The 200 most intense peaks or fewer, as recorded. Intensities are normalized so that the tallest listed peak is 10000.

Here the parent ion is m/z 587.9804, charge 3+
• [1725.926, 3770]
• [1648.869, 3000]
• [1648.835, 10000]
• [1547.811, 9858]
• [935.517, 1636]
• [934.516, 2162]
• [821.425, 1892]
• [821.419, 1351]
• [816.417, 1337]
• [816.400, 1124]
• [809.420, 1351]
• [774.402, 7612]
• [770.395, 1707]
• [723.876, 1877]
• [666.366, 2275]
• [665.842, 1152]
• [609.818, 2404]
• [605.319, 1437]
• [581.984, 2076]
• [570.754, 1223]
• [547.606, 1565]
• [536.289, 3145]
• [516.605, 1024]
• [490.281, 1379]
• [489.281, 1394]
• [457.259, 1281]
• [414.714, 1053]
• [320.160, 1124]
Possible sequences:
1. LTTDLFHLFGQGISGR (prob. 99%)
Error: -0.9 ppm; Share of listed intensity explained: 71%; Neutral mass: 1760.919 Da; Order not fixed by the main ion series: F9-Q11, I13-R16
Assigned peaks:
m/z 414.714: b7++
m/z 489.281: y5
m/z 516.605: y14+++
m/z 536.289: y10++
m/z 581.984: p-H2O+++
m/z 609.818: y11++
m/z 665.842: b12++
m/z 666.366: y12++
m/z 723.876: y13++
m/z 774.402: y14++
m/z 816.417: y15-NH3++
m/z 821.425: y8
m/z 934.516: y9
m/z 935.517: y9 M+1
m/z 1547.811: y14
m/z 1648.835: y15

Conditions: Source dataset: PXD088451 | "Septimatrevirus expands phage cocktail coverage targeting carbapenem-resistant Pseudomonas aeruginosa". Enzyme: trypsin. The mass spectrometer was timsTOF HT.